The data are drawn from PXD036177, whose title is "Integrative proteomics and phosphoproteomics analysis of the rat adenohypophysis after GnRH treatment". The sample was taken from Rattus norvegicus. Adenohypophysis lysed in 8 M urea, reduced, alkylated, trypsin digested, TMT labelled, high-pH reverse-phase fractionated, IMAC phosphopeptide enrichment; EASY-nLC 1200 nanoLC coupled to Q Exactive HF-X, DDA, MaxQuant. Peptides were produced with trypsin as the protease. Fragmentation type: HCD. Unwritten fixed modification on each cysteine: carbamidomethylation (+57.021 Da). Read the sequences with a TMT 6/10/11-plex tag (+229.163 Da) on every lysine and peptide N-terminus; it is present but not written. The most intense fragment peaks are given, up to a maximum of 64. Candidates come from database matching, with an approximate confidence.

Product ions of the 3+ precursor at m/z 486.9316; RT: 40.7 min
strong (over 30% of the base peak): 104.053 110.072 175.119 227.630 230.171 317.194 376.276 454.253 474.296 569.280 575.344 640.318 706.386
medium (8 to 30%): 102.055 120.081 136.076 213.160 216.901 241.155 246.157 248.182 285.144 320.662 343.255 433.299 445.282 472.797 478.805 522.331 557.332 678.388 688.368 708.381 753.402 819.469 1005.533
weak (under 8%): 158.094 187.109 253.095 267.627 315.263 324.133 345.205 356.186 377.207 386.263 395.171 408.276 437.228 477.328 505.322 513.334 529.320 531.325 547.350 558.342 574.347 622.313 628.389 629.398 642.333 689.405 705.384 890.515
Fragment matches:
- 175.119: y1 +R
- 246.157: y2 +A
- 317.194: y3 +A
- 454.253: y4 +H
- 227.630: y4++
- 569.280: y5 +D
- 285.144: y5++
- 640.318: y6 +A
- 320.662: y6++
- 753.402: y7 +L
- 377.207: y7++
- 343.255: b1 +I
- 474.296: b2 +M
- 575.344: b3 +T
- 706.386: b4 +M
- 819.469: b5 +L
- 1005.533: b7 +AD
- 158.094: y1-NH3
- 437.228: y4-NH3
- 622.313: y6-H2O
- 557.332: b3-H2O
- 688.368: b4-H2O
- 315.263: a1
- 547.350: a3
- 678.388: a4
- 253.095: int DH
- 324.133: int ADH
- 395.171: int ADHA
- 104.053: imm(M)
- 110.072: imm(H)
- 230.171: tag ion
Interpretation: IMTMLADHAAR
Conf.: near certain, 99%
Modifications: only the fixed ones | Formula: C59[13C]4H108N17[15N]O17S2 | Error: +3.0 ppm | Intensity explained: 73% | Bonds covered: 10 of 10 | Protein match: Exportin-1 (Xpo1, Q80U96) | Protein positions: 4-14 | Species: Rattus norvegicus | Measured neutral mass: 1457.773 Da | Specificity: one end was not made by the enzyme